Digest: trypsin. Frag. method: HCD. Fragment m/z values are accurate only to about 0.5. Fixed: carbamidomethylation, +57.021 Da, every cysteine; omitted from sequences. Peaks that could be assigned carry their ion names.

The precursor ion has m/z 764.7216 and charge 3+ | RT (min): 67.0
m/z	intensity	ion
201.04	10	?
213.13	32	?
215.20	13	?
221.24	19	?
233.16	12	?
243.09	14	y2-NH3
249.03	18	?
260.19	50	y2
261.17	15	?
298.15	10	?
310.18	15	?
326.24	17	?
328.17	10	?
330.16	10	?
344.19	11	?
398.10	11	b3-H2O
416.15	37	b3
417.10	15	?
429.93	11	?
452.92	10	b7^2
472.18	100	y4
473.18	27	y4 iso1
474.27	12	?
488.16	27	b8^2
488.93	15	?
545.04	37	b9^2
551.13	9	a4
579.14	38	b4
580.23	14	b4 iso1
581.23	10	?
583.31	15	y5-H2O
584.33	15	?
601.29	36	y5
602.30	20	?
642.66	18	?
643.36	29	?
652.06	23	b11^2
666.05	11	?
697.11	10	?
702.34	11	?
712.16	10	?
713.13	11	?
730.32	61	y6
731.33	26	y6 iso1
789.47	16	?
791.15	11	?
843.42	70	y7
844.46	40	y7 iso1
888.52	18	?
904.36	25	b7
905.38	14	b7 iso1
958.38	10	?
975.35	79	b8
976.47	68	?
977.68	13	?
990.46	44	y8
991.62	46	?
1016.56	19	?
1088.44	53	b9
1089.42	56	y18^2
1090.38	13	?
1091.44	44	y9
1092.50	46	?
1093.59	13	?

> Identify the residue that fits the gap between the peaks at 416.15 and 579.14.
They sit 162.99 apart, and that matches tyrosine (Y) (residue mass 163.06).

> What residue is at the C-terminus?
Residue: lysine (K).

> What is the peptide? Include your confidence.
DYHYPDLALLTFLEEPDIK, high

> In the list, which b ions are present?
b3, b4, b7, b8, b9 and b11.

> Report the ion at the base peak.
m/z 472.18 = y4; the last 4 residues (PDIK), charge 1+.

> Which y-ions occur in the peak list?
y2, y4, y5, y6, y7, y8, y9 and y18.